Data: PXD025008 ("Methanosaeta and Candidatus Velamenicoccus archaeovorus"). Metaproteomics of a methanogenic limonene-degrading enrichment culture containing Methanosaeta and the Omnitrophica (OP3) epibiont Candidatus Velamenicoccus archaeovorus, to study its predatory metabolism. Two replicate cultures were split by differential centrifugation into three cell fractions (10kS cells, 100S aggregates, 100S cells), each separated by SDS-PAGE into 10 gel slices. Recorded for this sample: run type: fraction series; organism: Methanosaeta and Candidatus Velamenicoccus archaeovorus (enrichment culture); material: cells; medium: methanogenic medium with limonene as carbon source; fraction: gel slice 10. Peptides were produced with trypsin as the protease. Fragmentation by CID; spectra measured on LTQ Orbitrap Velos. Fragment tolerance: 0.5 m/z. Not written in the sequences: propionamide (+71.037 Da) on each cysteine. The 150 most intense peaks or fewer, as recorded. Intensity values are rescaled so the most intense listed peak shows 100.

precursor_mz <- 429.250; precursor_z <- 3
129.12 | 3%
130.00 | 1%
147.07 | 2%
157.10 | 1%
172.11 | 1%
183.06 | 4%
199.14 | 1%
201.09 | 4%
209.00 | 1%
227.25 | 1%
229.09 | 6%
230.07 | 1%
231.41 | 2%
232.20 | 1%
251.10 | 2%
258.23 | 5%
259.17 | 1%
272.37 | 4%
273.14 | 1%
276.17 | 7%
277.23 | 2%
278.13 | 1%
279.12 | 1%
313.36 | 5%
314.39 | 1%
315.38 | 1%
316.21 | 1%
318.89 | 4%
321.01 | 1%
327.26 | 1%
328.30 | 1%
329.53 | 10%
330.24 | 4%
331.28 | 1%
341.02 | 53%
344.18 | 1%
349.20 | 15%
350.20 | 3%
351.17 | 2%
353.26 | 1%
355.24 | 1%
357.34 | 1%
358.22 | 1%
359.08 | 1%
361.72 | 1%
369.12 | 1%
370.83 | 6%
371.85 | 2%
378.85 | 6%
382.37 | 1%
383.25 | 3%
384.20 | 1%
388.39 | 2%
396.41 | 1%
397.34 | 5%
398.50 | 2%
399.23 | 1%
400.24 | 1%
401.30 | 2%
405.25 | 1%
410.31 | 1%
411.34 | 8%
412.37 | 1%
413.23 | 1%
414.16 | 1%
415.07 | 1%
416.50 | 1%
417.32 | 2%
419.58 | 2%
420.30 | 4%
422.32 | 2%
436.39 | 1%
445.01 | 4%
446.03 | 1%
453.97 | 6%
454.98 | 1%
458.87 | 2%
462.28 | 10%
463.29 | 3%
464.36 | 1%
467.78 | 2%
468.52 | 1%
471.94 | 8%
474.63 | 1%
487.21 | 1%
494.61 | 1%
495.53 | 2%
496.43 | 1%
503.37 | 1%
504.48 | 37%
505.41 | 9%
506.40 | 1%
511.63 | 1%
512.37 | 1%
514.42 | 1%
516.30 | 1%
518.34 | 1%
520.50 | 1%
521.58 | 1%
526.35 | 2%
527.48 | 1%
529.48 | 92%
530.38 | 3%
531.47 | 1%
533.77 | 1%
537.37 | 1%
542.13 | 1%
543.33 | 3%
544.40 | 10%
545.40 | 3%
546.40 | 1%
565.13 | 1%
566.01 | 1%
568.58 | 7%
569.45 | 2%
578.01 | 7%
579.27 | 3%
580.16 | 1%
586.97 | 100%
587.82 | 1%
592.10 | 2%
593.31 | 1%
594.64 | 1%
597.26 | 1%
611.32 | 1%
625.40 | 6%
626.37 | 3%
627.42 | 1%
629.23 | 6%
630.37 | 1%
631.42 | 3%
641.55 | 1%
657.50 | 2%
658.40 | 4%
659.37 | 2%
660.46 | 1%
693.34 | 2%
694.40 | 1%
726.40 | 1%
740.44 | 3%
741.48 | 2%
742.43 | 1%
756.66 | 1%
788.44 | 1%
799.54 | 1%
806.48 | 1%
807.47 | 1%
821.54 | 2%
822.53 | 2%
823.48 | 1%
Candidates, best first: {"LDDADVIGVIKK": 0.99}
Elemental formula: C57H100N14O19
Calculated monoisotopic mass: 1284.7289 Da
Explained intensity: 41%
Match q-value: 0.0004
Residues the ladder does not order: A4-D5, G8-K12
What each peak is: y11^2 = 586.97, y10^2 = 529.48, y5 = 544.40, y6^2 = 329.53, y9^2 = 471.94, b2 = 229.09, b6 = 629.23, y7^2 = 378.85, a2 = 201.09, y5 M+1 = 545.40, y6 = 657.50, b6 M+1 = 630.37